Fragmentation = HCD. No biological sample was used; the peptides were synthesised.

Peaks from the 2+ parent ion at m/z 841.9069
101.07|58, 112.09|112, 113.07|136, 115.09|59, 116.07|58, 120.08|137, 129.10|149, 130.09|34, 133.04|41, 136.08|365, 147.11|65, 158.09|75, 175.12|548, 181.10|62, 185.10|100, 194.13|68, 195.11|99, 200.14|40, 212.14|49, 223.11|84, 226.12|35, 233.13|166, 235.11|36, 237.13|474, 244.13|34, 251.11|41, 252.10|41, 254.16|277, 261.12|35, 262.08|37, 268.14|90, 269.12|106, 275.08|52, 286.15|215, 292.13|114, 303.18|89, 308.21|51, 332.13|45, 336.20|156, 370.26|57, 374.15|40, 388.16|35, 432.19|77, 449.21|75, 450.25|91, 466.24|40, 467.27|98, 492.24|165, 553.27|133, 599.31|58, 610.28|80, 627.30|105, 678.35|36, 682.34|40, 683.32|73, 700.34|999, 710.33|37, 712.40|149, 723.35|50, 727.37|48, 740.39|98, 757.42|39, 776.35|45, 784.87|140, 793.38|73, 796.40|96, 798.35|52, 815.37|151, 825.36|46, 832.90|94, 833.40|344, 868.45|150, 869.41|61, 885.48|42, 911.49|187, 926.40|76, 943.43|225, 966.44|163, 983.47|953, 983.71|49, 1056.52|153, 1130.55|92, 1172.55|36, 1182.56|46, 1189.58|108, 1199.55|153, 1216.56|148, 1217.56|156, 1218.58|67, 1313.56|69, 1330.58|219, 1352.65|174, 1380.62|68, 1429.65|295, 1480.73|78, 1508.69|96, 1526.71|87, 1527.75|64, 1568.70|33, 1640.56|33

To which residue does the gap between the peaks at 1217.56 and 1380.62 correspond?
The residue mass of tyrosine (Y) is 163.06, which matches the gap of 163.06.

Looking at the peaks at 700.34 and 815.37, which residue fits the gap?
The step is 115.03; aspartate (D) has residue mass 115.03 and matches it.

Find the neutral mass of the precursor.
The m/z less the proton mass (1.00728), all multiplied by 2, is 1681.799 Da.

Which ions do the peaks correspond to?
175.12 -> y(1) +R, 303.18 -> y(2) +Q, 466.24 -> y(3) +Y, 553.27 -> y(4) +S, 700.34 -> y(5) +F, 815.37 -> y(6) +D, 943.43 -> y(7) +Q, 1056.52 -> y(8) +L, 1216.56 -> y(9) +C[Carbamidomethyl], 1330.58 -> y(10) +N, 1429.65 -> y(11) +V, 793.38 -> y(12)++ +R, 254.16 -> b(2) +PR, 467.27 -> b(4) +VN, 627.30 -> b(5) +C[Carbamidomethyl], 740.39 -> b(6) +L, 868.45 -> b(7) +Q, 983.47 -> b(8) +D, 492.24 -> b(8)++, 1130.55 -> b(9) +F, 1217.56 -> b(10) +S, 1380.62 -> b(11) +Y, 1508.69 -> b(12) +Q, 158.09 -> y(1)-NH3, 286.15 -> y(2)-NH3, 449.21 -> y(3)-NH3, 682.34 -> y(5)-H2O, 683.32 -> y(5)-NH3, 798.35 -> y(6)-NH3, 926.40 -> y(7)-NH3, 1313.56 -> y(10)-NH3, 784.87 -> y(12)-NH3++, 237.13 -> b(2)-NH3, 336.20 -> b(3)-NH3, 450.25 -> b(4)-NH3, 610.28 -> b(5)-NH3, 723.35 -> b(6)-NH3, 966.44 -> b(8)-NH3, 1199.55 -> b(10)-H2O, 599.31 -> a(5), 712.40 -> a(6), 1189.58 -> a(10), 832.90 -> p-H2O++, 833.40 -> p-NH3++, 235.11 -> internal-FS, 275.08 -> internal-NC[Carbamidomethyl], 292.13 -> internal-YQ, 374.15 -> internal-VNC[Carbamidomethyl], 388.16 -> internal-NC[Carbamidomethyl]L, 101.07 -> imm Q, 112.09 -> imm R-NH3, 120.08 -> imm F, 133.04 -> imm C(cam), 136.08 -> imm Y

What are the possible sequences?
1. PRVNC[Carbamidomethyl]LQDFSYQR 99%

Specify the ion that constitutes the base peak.
What appears at m/z 700.34 is y(5), namely the last 5 residues (FSYQR), charge 1+.

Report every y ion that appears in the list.
y1, y2, y3, y4, y5, y6, y7, y8, y9, y10, y11 and y12.